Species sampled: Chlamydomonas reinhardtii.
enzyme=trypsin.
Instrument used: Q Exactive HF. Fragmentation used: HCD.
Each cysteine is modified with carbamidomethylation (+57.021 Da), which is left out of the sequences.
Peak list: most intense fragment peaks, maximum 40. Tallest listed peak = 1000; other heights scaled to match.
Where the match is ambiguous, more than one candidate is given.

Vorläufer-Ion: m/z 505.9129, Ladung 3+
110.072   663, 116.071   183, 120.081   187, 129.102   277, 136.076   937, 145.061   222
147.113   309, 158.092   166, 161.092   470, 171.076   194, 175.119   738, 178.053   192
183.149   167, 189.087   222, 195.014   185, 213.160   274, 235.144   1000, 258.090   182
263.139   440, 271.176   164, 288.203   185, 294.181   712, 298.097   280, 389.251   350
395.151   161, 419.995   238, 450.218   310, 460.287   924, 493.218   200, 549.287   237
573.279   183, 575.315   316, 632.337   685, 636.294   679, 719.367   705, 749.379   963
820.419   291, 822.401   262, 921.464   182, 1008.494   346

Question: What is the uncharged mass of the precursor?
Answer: That works out to 1514.717 Da: (m/z − 1.00728) × 3.

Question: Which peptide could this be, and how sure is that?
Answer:
#1 LPCHSTTSGDATLR [high, 99%]

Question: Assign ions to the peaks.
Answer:
m/z 110.072: imm(H)
m/z 158.092: y1-NH3
m/z 175.119: y1
m/z 183.149: a2
m/z 271.176: y2-NH3
m/z 288.203: y2
m/z 389.251: y3
m/z 395.151: internal-PCH
m/z 460.287: y4
m/z 573.279: y11^2
m/z 575.315: y5
m/z 632.337: y6
m/z 719.367: y7
m/z 820.419: y8
m/z 921.464: y9
m/z 1008.494: y10

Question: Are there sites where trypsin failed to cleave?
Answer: None were missed.

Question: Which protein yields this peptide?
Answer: Flagellar associated protein (CHLRE_03g199500v5, A0A2K3DZI2), residues 390 to 403.

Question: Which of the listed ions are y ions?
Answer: y1, y2, y3, y4, y5, y6, y7, y8, y9, y10 and y11.

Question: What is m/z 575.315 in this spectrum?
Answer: The ion observed at m/z 575.315 is y5. It represents the last 5 residues (DATLR), charge 1+.